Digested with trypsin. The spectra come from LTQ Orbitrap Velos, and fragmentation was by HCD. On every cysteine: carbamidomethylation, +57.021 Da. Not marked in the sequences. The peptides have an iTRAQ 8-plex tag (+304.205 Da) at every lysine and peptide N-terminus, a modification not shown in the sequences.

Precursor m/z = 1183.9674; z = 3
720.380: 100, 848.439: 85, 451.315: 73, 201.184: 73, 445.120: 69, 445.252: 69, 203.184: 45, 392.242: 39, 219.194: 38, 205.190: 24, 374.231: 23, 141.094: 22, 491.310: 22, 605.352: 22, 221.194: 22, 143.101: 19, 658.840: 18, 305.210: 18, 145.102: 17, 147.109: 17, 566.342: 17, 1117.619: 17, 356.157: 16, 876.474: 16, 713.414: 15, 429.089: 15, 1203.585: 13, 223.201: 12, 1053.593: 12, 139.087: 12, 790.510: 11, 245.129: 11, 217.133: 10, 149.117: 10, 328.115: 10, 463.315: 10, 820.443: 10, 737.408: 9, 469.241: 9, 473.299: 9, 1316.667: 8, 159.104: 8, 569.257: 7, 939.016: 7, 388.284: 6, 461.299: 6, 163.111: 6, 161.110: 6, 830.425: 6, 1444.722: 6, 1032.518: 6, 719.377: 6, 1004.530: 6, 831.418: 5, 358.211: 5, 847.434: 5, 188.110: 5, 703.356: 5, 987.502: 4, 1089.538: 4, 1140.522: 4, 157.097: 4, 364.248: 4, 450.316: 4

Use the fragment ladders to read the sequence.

Precursor neutral mass is 3548.880 Da (m/z 1183.9674, charge state 3+).

Starting from water plus a proton (19.018), the y series reads from the C-terminus:
y1 451.315: +432.297 = K(+304.21)
y2 566.342: +115.027 = D
y3 713.414: +147.072 = F
y4 876.474: +163.060 = Y
y5 1004.530: +128.056 = Q
y6 1117.619: +113.089 = L/I
y ion 1444.722: +327.103 = a stretch of undetermined residues
Last y ion to whole peptide (MH+): 2105.17 = a stretch of undetermined residues

b ladder as read from the N-terminus, with a proton (1.007) as the base:
b1 392.242: +391.235 = S with the terminal +304.21
b2 491.310: +99.068 = V
b3 605.352: +114.042 = N
b4 720.380: +115.028 = D
b5 848.439: +128.059 = Q
b7 1032.518: +184.079 = possibly P + S (order not shown)
b8 1089.538: +57.020 = G
b9 1203.585: +114.047 = N
b10 1316.667: +113.082 = L/I

Joining the ladders at b 1316.667 and y 1444.722: 789.51 = a stretch of undetermined residues

Combined: SVNDQ<184.079>GNL<789.51><327.103>LQYFDK. These steps give only the mass of each gap. Mass does not tell L from I, so L stands for either.

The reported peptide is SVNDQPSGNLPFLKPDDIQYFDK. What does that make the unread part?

184.079: PS, 184.085 by calculation
789.51: PFLK[+304.2054], 789.506 by calculation
327.103: PDD, 327.107 by calculation
The peptide's calculated mass is 3548.892 Da.

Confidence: 99%
Matched peaks:
internal-PF-CO 217.13
internal-PF 245.13
cleaved tag 305.21
internal-PDD 328.12
internal-PSGN 356.16
internal-LPF 358.21
a1 364.25
b1 392.24
y1 451.32
a2 463.32
internal-PSGNL 469.24
b2-H2O 473.30
b2 491.31
y2 566.34
internal-PDDIQ 569.26
b3 605.35
b4-NH3 703.36
y3 713.41
b4 720.38
internal-PFLK 790.51
a5 820.44
b5-H2O 830.43
b5-NH3 831.42
b5 848.44
y4 876.47
y10++ 939.02
y5-NH3 987.50
y5 1004.53
b7 1032.52
b14++ 1053.59
b8 1089.54
y6 1117.62
b9 1203.59
b10 1316.67
y9 1444.72